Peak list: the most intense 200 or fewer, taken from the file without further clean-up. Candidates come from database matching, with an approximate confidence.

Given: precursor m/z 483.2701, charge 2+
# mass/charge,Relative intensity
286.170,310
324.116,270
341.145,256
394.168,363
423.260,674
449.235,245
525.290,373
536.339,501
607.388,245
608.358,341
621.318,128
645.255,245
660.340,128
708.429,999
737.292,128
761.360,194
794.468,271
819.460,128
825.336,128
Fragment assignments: y6 (708.429), y3 (423.260), y4 (536.339), b3-H2O (341.145), y5 (607.388), y7-NH3 (819.460)
Proposed peptide: EQTAIYIK
Posterior probability: 0.99
Modifications: none; Theoretical neutral mass: 964.5229 Da; Precursor mass error: +2.8 ppm; Matched intensity: 47%; Bonds covered: 4 of 7; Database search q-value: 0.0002; Precursor neutral mass: 964.526 Da; Residues the ladder does not order: E1-Q2, Y6-K8

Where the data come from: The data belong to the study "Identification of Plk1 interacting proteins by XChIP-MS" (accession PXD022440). Sampled organism(s): Xenopus laevis. The sample: material: chromatin immunoprecipitate from sperm nuclei replicated in egg extract; extract: formaldehyde cross-linked chromatin immunoprecipitation, in-gel tryptic digest. The proteins underwent trypsin digestion. Mass spectrometer used: TripleTOF 4600.